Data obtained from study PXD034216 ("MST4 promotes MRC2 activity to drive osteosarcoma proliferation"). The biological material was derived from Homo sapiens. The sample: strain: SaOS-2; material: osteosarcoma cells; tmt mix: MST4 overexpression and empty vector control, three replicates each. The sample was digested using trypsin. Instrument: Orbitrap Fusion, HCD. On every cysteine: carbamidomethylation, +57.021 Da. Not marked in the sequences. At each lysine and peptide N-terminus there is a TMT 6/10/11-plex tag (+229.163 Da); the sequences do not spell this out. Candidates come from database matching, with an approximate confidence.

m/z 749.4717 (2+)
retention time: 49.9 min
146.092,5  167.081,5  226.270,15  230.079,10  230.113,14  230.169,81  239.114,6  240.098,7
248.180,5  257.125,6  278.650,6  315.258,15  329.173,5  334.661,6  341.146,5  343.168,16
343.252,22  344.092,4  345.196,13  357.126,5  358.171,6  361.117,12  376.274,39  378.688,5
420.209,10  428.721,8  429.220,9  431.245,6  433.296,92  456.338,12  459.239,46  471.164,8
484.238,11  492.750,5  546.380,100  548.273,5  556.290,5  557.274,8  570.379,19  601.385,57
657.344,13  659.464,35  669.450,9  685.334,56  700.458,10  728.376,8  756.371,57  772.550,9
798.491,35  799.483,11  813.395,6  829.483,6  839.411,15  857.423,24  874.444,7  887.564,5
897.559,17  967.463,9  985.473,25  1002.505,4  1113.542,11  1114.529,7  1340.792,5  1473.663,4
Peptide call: LLNVEVPQK (99%)
Modified residues: only the fixed ones
Formula: C63[13C]8H122N14[15N]2O18
Monoisotopic mass: 1496.9332 Da
Source protein: Inner centromere protein (INCENP, Q9NQS7)
Location: 362-370
Fragment annotation:
tag ion 230.169
a1 315.258
b1 343.252
y1 376.274
b2 456.338
b3 570.379
y3 601.385
b4 669.450
y4 700.458
b5 798.491
b6 897.559